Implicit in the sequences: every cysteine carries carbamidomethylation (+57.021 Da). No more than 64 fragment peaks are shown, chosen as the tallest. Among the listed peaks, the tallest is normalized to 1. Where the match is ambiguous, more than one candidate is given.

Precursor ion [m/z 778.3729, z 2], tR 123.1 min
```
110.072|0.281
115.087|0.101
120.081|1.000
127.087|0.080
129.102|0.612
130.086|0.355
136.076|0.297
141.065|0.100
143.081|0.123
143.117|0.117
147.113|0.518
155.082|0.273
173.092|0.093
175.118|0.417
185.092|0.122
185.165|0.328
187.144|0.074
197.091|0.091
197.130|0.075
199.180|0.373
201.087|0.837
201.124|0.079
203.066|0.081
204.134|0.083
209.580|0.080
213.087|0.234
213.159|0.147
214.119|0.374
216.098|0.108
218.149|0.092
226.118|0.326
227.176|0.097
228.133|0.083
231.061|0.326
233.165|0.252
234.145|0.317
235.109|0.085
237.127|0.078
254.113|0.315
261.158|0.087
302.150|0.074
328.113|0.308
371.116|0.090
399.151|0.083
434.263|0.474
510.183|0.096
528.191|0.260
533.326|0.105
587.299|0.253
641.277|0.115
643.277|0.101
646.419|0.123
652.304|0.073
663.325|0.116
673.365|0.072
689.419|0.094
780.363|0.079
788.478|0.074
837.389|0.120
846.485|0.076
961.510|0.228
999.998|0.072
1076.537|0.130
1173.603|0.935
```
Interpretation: (pyro)-QAAEPDDAELVSLSK
Posterior probability: 0.90
Elemental formula: C66H106N16O27
Calculated monoisotopic mass: 1554.7413 Da
Error: -6.5 ppm
Explained intensity: 42%
From protein: A-kinase anchoring protein 7 (AKAP7, H0ZN63)
Species: Taeniopygia guttata
Neutral mass: 1554.731 Da
Residues whose order the peaks leave open: Q1-A3, A8-E9, S12-L13
Interpreted peaks:
* 129.102 = y1-H2O
* 130.086 = y1-NH3
* 147.113 = y1
* 155.082 = a2
* 226.118 = a3
* 234.145 = y2
* 254.113 = b3
* 328.113 = internal PDD
* 399.151 = internal PDDA
* 434.263 = y4
* 528.191 = internal PDDAE
* 533.326 = y5
* 587.299 = y11 2+
* 641.277 = internal PDDAEL
* 646.419 = y6
* 846.485 = y8
* 961.510 = y9
* 1076.537 = y10
* 1173.603 = y11

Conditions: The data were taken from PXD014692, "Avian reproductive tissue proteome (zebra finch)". The sample material stems from Taeniopygia guttata. Conditions of this sample: run type: fraction series; extract: RIPA buffer protein extract, SDS-PAGE in-gel tryptic digest. Proteolysis: trypsin. MS instrument: Q Exactive | fragmentation: HCD.